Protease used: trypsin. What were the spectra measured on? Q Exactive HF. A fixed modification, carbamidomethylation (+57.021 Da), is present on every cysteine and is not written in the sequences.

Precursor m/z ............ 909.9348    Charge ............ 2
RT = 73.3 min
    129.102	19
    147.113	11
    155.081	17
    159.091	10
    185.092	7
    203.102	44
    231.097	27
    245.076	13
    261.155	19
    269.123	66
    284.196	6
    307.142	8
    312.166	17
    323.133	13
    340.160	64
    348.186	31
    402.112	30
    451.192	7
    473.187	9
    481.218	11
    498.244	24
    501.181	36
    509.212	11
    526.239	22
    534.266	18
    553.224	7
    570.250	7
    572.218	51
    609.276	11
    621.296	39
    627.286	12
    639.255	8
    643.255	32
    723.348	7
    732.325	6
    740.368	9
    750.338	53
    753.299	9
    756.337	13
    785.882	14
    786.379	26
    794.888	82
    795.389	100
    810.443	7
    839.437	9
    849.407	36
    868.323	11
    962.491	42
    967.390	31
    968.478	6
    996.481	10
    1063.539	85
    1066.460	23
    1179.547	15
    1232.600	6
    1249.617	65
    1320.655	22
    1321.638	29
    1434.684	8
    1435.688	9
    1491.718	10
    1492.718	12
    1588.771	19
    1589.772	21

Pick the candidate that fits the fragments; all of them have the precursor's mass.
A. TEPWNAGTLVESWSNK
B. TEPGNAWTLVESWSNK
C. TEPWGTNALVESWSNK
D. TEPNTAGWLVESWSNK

The answer is TEPGNAWTLVESWSNK, option B.

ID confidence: 0.99
Fragment matches: {"129.102": "y1-H2O", "147.113": "y1", "155.081": "int PG", "159.091": "imm(W)", "203.102": "a2", "231.097": "b2", "261.155": "y2", "269.123": "int PGN", "340.160": "int PGNA", "348.186": "y3", "526.239": "int PGNAW", "534.266": "y4", "553.224": "b6-NH3", "570.250": "b6", "621.296": "y5", "627.286": "int PGNAWT", "732.325": "y6-H2O", "750.338": "y6", "785.882": "y14-H2O++", "786.379": "y14-NH3++", "794.888": "y14++", "795.389": "y14++ isotope", "849.407": "y7", "962.491": "y8", "1063.539": "y9", "1232.600": "y10-NH3", "1249.617": "y10", "1320.655": "y11", "1491.718": "y13", "1492.718": "y13 isotope", "1588.771": "y14", "1589.772": "y14 isotope"}